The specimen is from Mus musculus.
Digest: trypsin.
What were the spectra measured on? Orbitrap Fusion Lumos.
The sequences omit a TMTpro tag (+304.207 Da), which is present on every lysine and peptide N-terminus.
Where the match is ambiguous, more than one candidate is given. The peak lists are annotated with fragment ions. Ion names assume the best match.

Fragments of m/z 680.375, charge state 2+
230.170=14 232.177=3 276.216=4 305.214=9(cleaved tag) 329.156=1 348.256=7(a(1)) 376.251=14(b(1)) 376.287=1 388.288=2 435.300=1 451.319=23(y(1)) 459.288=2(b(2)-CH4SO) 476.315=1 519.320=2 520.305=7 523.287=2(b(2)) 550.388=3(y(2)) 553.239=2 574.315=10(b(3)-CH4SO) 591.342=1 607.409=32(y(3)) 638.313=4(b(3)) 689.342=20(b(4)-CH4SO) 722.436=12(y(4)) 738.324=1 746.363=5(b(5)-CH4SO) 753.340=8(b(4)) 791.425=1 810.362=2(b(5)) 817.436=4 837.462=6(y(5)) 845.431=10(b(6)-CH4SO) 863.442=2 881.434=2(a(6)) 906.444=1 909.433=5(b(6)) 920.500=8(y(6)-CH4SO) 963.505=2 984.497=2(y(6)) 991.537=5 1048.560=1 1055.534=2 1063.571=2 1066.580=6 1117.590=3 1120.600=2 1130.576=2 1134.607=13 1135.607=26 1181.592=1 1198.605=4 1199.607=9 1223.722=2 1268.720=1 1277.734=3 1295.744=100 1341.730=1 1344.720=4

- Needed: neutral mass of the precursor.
  1358.735 Da, from (m/z − 1.00728) × 2.

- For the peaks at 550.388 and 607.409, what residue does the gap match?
  The separation is 57.021, consistent with glycine (G) at residue mass 57.021.

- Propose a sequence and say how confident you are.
  - AM(ox)DDGVK (99%)

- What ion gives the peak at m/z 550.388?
  Ion y(2) is the peak at m/z 550.388: the last 2 residues (VK), charge 1+.